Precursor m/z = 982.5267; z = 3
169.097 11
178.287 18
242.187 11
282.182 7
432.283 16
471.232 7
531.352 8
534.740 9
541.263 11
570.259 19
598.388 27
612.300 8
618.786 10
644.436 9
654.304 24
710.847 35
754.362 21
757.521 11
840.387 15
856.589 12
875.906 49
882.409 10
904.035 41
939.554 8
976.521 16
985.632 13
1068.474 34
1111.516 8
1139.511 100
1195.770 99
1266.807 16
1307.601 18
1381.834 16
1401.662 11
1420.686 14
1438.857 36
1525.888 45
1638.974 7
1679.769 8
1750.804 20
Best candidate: NAERPEGQGEAPALSGDAPLEVLLVTLAK (0.99)
Molecular formula: C128H213N35O44
Mass error: +2.6 ppm
Explained intensity: 92%
Cleavages seen: 17 of 28
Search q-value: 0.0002
Organism: Escherichia coli
Order taken from the database: N1-R4, P5-Q8, G9-E10, P19-L20, T26-K29
Assigned peaks: {"169.097": "internal AP", "282.182": "internal PAL", "432.283": "y4", "471.232": "b4", "531.352": "y5", "534.740": "b10++", "541.263": "internal PALSGD", "570.259": "b11++", "598.388": "y11++", "618.786": "b12++", "644.436": "y6", "654.304": "b13++", "710.847": "b14++", "757.521": "y7", "840.387": "b17++", "856.589": "y8", "875.906": "b18++", "882.409": "b8", "904.035": "y18++", "939.554": "y19++", "976.521": "parent-H2O+++", "985.632": "y9", "1068.474": "b10", "1111.516": "a11", "1139.511": "b11", "1195.770": "y11", "1266.807": "y12", "1307.601": "b13", "1381.834": "y13", "1420.686": "b14", "1438.857": "y14", "1525.888": "y15", "1638.974": "y16", "1679.769": "b17", "1750.804": "b18"}

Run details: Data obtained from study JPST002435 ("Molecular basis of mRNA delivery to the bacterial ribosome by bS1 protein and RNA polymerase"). Sample source (organism): Escherichia coli. Sample details: fraction: peptide SEC fraction 6. Enzyme: trypsin. The instrument in this experiment was Orbitrap Fusion Lumos; ions were fragmented by HCD.